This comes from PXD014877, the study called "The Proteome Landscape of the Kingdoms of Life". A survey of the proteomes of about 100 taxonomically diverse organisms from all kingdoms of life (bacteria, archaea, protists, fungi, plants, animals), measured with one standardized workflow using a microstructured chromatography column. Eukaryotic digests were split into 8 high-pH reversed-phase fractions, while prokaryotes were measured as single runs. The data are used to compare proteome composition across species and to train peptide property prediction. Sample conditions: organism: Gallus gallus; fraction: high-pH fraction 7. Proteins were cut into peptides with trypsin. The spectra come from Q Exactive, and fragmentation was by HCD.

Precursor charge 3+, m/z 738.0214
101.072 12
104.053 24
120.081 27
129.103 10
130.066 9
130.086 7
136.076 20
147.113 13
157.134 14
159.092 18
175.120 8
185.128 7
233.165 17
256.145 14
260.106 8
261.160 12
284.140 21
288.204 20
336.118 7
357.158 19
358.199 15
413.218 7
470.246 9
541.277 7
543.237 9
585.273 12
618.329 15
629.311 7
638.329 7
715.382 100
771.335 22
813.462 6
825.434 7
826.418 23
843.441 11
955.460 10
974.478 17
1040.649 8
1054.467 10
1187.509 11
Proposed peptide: ALPMQIDGEPWMQPPC[+57.0215]TIK [0.99]
Mods: carbamidomethylation on C16
Theoretical neutral mass: 2211.0527 Da
Error: -4.6 ppm
Explained intensity: 73%
Bonds covered: 10 of 18
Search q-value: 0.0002
From protein: Diacylglycerol kinase (DGKA, A0A8V0ZZL0)
Location: 721-739
Organism: Gallus gallus
Precursor neutral mass: 2211.042 Da
Residues whose order the peaks leave open: A1-L2, P3-M4, I6-G8, P10-W11, P15-I18
Fragment ions: 101.072 immonium Q, 104.053 immonium M, 129.103 y1-H2O, 130.086 y1-NH3, 147.113 y1, 157.134 a2, 159.092 immonium W, 185.128 b2, 256.145 internal PW-CO, 260.106 internal MQ, 284.140 internal PW, 357.158 internal PMQ, 358.199 y6(2+), 413.218 b4, 470.246 internal LPMQ, 541.277 b5, 543.237 internal PWMQ, 585.273 internal PMQID, 618.329 y5, 629.311 y10(2+), 715.382 y6, 771.335 y13-NH3(2+), 825.434 y7-H2O, 826.418 b8, 843.441 y7, 955.460 b9, 974.478 y8